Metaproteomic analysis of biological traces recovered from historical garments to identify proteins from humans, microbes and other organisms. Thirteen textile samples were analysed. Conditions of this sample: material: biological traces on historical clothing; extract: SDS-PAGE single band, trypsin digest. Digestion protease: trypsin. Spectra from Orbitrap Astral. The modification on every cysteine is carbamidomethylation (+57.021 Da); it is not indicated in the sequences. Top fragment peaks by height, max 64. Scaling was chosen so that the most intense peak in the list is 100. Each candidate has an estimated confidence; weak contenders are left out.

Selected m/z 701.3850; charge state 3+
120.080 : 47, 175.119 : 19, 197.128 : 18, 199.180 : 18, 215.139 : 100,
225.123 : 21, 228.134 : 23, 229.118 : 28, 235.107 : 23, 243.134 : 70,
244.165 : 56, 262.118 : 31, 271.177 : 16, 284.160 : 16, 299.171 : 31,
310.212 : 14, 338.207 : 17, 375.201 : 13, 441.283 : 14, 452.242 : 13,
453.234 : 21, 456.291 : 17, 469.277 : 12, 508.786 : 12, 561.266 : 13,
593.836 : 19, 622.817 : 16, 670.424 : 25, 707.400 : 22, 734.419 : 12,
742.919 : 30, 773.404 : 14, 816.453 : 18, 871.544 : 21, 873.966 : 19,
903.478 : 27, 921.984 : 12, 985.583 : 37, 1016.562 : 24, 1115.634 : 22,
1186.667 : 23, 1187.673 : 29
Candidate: ELIDFAGGIAVLNTGHLHPK, probability 99%
Modified residues: none | Elemental formula: C96H152N26O27 | Monoisotopic mass: 2101.1320 Da | Cleavages seen: 10 of 19 | Measured neutral mass: 2101.133 Da | Order not shown by the fragments: E1-L2, G7-I9, N13-H18, P19-K20
Identified fragments:
120.080 : 47 "imm F", 175.119 : 19 "n/a", 197.128 : 18 "n/a", 199.180 : 18 "n/a", 215.139 : 100 "a2",
225.123 : 21 "b2-H2O", 228.134 : 23 "LN internal", 229.118 : 28 "ID internal", 235.107 : 23 "n/a", 243.134 : 70 "b2",
244.165 : 56 "y2", 262.118 : 31 "n/a", 271.177 : 16 "n/a", 284.160 : 16 "n/a", 299.171 : 31 "AGGI internal",
310.212 : 14 "n/a", 338.207 : 17 "b3-H2O", 375.201 : 13 "n/a", 441.283 : 14 "n/a", 452.242 : 13 "y8++",
453.234 : 21 "b4-H2O", 456.291 : 17 "n/a", 469.277 : 12 "n/a", 508.786 : 12 "y9++", 561.266 : 13 "n/a",
593.836 : 19 "y11++", 622.817 : 16 "n/a", 670.424 : 25 "n/a", 707.400 : 22 "y14++", 734.419 : 12 "n/a",
742.919 : 30 "y15++", 773.404 : 14 "n/a", 816.453 : 18 "y16++", 871.544 : 21 "n/a", 873.966 : 19 "y17++",
903.478 : 27 "y8", 921.984 : 12 "n/a", 985.583 : 37 "n/a", 1016.562 : 24 "y9", 1115.634 : 22 "y10",
1186.667 : 23 "y11", 1187.673 : 29 "y11 isotope"